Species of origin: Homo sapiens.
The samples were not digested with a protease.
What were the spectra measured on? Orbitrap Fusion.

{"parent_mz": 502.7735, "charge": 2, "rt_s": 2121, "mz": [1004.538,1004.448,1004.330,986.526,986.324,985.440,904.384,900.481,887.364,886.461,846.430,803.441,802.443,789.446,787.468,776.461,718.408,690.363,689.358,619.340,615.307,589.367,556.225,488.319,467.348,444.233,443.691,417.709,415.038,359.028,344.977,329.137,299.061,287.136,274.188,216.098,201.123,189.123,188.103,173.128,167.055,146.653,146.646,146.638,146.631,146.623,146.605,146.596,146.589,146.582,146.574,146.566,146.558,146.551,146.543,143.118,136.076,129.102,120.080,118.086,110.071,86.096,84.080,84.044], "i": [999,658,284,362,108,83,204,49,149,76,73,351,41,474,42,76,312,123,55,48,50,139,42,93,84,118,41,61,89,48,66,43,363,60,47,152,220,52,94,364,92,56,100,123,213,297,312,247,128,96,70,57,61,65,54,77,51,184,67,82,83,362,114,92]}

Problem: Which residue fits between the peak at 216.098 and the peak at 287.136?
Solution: The gap equals 71.038 and corresponds to alanine (A), which has a residue mass of 71.037.

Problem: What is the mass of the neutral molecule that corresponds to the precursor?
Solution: Computed: 1003.532 Da. Method: (m/z − 1.00728) × 2.

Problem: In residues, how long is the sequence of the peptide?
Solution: The peptide is 9 residues long.

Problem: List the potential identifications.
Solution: NTAETITRV
Est. probability: 98%

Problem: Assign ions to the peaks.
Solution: 84.044 [Imm-E-H2O]; 86.096 [Imm-L/I]; 118.086 [y1]; 188.103 [a2]; 216.098 [b2]; 274.188 [y2]; 287.136 [b3]; 444.233 [b8 2+]; 488.319 [y4]; 589.367 [y5]; 718.408 [y6]; 789.446 [y7]; 1004.538 [precursor]

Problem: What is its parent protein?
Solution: E3 SUMO-protein ligase ZBED1 (ZBED1, O96006), residues 242 to 250.

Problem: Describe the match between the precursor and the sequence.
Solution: Theoretical m/z = 502.7722, thus error = +2.6 ppm.

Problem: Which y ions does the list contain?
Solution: y1, y2, y4, y5, y6 and y7.

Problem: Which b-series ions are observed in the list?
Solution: b2, b3 and b8.